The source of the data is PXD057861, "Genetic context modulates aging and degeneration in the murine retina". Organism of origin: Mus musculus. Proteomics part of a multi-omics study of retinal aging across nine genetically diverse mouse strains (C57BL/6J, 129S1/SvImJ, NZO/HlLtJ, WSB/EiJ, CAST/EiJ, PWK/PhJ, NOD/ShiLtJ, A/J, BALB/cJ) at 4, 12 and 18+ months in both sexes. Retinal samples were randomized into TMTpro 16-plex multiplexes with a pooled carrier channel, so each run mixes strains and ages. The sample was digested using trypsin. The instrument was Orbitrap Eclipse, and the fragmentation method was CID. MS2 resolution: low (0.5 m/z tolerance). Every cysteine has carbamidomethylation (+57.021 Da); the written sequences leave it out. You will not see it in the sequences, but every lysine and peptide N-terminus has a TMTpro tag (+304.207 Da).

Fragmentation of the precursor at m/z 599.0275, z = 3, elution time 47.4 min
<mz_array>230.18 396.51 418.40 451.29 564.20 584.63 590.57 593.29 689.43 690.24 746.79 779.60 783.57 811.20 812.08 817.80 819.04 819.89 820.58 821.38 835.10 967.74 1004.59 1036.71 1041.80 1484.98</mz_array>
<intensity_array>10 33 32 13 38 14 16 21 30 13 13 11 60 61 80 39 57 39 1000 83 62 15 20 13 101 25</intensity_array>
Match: INTNQEALKR
Probability: 60%
Measured neutral mass: 1794.061 Da
Peak annotations:
m/z 811.20: b9(2+)
m/z 396.51: y4(2+)
m/z 418.40: b1
m/z 689.43: y9(2+)
m/z 593.29: precursor-H2O(3+)
m/z 1004.59: b6